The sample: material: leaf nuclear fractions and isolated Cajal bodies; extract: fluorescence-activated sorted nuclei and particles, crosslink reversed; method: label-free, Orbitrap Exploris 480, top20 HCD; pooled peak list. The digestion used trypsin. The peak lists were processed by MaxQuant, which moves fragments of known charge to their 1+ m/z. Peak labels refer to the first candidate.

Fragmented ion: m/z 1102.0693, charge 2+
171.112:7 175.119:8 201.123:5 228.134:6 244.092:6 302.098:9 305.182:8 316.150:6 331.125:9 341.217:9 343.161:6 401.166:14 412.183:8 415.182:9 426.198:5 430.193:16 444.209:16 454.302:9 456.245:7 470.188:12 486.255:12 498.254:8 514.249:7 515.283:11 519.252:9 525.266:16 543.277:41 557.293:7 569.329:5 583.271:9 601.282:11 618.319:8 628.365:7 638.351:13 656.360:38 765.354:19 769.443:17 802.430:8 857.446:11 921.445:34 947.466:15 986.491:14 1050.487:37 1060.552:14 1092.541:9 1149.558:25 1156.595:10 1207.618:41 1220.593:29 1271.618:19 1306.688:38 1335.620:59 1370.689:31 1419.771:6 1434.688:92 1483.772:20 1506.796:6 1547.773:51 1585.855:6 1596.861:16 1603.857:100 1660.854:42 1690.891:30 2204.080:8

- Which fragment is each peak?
  175.12 (y1 +R), 519.25 (y4 +NTE), 618.32 (y5 +V), 765.35 (y6 +M(ox)), 921.45 (y8 +GV), 1050.49 (y9 +E), 1149.56 (y10 +V), 1220.59 (y11 +A), 1335.62 (y12 +D), 1434.69 (y13 +V), 1547.77 (y14 +I), 1660.85 (y15 +L), 201.12 (b2 +LS), 316.15 (b3 +D), 444.21 (b5 +GA), 543.28 (b6 +V), 656.36 (b7 +L), 769.44 (b8 +I), 857.45 (y8-CH4SO), 986.49 (y9-CH4SO), 1156.60 (y11-CH4SO), 1271.62 (y12-CH4SO), 1370.69 (y13-CH4SO), 1483.77 (y14-CH4SO), 1596.86 (y15-CH4SO), 426.20 (b5-H2O), 525.27 (b6-H2O), 638.35 (b7-H2O), 515.28 (a6), 628.37 (a7), 171.11 (int. AV), 228.13 (int. GAV), 244.09 (int. DGA), 331.13 (int. SDGA), 341.22 (int. GAVL), 343.16 (int. DGAV), 415.18 (int. DAVE)

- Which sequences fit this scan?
  LSDGAVLIVDAVEGVM(ox)VNTER
Assignment confidence: 99%

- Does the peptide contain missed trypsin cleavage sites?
  No missed sites.